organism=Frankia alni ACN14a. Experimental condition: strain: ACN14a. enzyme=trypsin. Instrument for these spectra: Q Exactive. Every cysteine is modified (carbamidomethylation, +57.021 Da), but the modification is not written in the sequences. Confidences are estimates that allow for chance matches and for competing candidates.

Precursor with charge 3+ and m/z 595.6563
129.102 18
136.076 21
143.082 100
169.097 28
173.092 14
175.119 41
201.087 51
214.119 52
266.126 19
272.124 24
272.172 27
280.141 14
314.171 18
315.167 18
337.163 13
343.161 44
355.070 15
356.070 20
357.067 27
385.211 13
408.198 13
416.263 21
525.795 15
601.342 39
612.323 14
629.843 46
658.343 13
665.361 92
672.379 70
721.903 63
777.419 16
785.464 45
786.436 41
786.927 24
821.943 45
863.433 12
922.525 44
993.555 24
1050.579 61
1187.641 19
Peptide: AAAEIAAHGAHLANAAGLR (almost certain, 99%)
PTMs: none
Monoisotopic mass: 1783.9442 Da
Share of listed intensity explained: 80%
Backbone bonds with an ion: 14 of 18
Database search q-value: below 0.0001
Protein: Universal stress protein (uspA, Q0RSF9)
Protein's organism: Frankia alni
Precursor neutral mass: 1783.947 Da
Stretches of unproven order: N14-A15, A16-L18
Annotation: 175.119: y1, 416.263: y4, 601.342: y6, 672.379: y7, 785.464: y8, 922.525: y9, 993.555: y10, 1050.579: y11, 525.795: y11(2+), 1187.641: y12, 629.843: y13(2+), 665.361: y14(2+), 721.903: y15(2+), 821.943: y17(2+), 143.082: b2, 214.119: b3, 343.161: b4, 863.433: b10, 777.419: y16-H2O(2+), 315.167: a4, 173.092: int(AE-CO), 201.087: int(AE), 266.126: int(AHG), 272.124: int(AAE), 280.141: int(AAH), 314.171: int(AEI), 337.163: int(AAHG), 385.211: int(AAEI)